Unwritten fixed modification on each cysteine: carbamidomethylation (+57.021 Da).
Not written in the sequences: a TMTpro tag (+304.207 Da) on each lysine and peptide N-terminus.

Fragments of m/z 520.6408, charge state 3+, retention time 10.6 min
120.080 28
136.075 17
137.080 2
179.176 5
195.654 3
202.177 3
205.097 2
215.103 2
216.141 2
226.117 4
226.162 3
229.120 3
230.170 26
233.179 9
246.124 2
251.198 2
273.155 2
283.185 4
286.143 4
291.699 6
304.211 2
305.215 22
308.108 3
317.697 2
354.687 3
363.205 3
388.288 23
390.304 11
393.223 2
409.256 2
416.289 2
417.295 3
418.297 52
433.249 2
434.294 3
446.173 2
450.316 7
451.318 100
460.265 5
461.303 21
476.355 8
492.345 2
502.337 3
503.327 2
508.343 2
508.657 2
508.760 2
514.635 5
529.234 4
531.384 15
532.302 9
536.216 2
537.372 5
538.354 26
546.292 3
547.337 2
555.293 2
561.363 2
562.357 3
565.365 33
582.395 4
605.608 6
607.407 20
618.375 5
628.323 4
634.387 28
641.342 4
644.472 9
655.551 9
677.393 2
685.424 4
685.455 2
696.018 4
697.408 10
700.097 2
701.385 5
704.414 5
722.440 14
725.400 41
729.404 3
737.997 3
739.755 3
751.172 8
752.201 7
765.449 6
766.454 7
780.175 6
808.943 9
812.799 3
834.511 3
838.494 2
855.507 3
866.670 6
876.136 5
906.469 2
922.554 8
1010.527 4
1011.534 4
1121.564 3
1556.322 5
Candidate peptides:
  IFCLDGVK (99%)
PTMs: only the fixed ones | Theoretical neutral mass: 1558.9038 Da | Precursor error: -2.1 ppm | Bonds covered: 7 of 7 | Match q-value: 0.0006 | Precursor neutral mass: 1558.901 Da | Order taken from the database: none
Identified fragments: 120.080 -> immonium F, 226.162 -> y1 2+, 304.211 -> y3 2+, 305.215 -> intact tag, 308.108 -> int. FC, 390.304 -> a1, 409.256 -> y5-H2O 2+, 418.297 -> b1, 434.294 -> y1-NH3, 451.318 -> y1, 514.635 -> p-H2O 3+, 536.216 -> int. FCLD, 537.372 -> a2, 565.365 -> b2, 607.407 -> y3, 697.408 -> a3, 704.414 -> y4-H2O, 722.440 -> y4, 725.400 -> b3, 1010.527 -> b6, 1011.534 -> b6 isotope

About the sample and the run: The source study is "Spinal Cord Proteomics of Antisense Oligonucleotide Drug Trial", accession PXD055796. The sample material stems from Homo sapiens. Sample conditions: run type: fraction series; material: spinal cord tissue; extract: high-pH reversed-phase peptide fraction; fraction: 25. Protein digestion was performed with trypsin. Instrument: Orbitrap Astral; fragmentation: HCD.